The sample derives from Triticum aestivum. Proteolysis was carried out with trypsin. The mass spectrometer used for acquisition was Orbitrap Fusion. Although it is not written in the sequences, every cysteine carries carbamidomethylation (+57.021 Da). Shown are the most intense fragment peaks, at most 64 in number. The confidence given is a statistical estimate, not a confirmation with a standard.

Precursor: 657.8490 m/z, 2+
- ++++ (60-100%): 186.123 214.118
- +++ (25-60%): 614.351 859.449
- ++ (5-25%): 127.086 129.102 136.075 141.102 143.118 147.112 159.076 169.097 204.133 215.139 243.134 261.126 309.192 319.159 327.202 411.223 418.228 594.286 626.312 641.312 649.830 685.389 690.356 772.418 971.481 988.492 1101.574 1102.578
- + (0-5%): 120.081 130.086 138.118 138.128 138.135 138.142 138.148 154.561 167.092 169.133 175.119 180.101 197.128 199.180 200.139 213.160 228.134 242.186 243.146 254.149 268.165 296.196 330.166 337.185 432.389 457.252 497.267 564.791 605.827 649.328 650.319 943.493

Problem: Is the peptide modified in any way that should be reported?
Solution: None to report.

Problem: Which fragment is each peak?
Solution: y1 = 147.11; y2 = 204.13; y3 = 319.16; y4 = 418.23; y6 = 614.35; y7 = 685.39; y8 = 772.42; y9 = 859.45; y10 = 988.49; y11 = 1101.57; b2 = 214.12; b3 = 327.20; y1-H2O = 129.10; y1-NH3 = 130.09; b3-H2O = 309.19; a2 = 186.12; p-NH3^2+ = 649.33; int(AP-CO) = 141.10; int(SA) = 159.08; int(AP) = 169.10; int(PV-CO) = 169.13; int(PV) = 197.13; int(VL) = 213.16; int(LE-CO) = 215.14; int(LE) = 243.13; int(APV) = 268.17; int(PVV) = 296.20; int(LES) = 330.17; int(PVVD) = 411.22

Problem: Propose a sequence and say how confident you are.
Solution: NVLESSAPVVDGK (very high, 99%)

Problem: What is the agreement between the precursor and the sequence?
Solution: The m/z should be 657.8486 in theory, so the error is +0.6 ppm.